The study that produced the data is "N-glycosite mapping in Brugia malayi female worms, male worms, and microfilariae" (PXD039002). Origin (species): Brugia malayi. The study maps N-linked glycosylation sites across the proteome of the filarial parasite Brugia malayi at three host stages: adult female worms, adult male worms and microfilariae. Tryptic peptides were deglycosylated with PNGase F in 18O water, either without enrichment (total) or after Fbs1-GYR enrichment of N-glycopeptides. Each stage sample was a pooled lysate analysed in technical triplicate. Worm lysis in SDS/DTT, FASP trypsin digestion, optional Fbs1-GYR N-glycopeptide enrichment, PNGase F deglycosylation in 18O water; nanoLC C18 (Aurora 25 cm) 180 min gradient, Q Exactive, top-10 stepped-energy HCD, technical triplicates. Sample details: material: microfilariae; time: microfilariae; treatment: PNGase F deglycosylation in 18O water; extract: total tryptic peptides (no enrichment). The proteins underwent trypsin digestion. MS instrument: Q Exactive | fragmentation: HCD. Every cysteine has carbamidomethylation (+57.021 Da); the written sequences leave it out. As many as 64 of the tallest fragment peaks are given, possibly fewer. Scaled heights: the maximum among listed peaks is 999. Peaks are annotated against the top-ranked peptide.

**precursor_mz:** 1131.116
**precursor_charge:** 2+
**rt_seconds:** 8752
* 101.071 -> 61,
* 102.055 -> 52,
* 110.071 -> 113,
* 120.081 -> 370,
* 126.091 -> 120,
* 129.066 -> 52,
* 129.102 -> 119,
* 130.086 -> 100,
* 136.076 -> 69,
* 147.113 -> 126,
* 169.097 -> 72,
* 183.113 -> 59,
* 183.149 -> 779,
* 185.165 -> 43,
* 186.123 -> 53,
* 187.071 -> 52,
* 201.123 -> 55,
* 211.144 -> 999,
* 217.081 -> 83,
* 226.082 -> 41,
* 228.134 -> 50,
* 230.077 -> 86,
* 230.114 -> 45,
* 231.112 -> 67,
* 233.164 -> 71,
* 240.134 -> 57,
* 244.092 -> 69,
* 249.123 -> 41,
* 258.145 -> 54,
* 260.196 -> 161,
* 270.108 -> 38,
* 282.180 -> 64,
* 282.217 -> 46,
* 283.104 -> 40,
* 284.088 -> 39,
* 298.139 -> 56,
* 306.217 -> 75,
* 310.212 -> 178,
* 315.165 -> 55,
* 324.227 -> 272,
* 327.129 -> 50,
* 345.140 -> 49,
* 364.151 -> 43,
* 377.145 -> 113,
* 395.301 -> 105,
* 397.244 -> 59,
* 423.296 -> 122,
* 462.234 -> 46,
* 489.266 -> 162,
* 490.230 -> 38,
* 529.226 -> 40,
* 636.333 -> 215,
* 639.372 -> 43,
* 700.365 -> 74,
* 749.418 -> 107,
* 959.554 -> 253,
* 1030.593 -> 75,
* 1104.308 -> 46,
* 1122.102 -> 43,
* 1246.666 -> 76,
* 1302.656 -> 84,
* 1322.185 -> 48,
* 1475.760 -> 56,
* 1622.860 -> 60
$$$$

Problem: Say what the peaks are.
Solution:
101.071 → imm. Q
102.055 → imm. E
120.081 → imm. F
129.102 → y1-H2O
130.086 → y1-NH3
147.113 → y1
169.097 → int(AP)
183.149 → a2
211.144 → b2
217.081 → int(SE)
230.077 → int(GGD)
230.114 → int(TQ)
231.112 → int(FT-H2O)
244.092 → int(QD)
249.123 → int(FT)
260.196 → y2
282.180 → int(API)
306.217 → b3-H2O
310.212 → int(PLV)
324.227 → b3
327.129 → int(TQD-H2O)
345.140 → int(TQD)
364.151 → int(SEF)
377.145 → int(FGGD)
395.301 → a4
397.244 → int(PLVS)
423.296 → b4
489.266 → y5
636.333 → y6
639.372 → b6
749.418 → y7
959.554 → y9
1030.593 → y10
1122.102 → p-H2O++
1246.666 → y12
1302.656 → b12
1475.760 → y14

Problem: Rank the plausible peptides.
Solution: LPLVSEFTQDTAPIIFGGDIK
Confidence: fairly high, 90%
Close rivals: none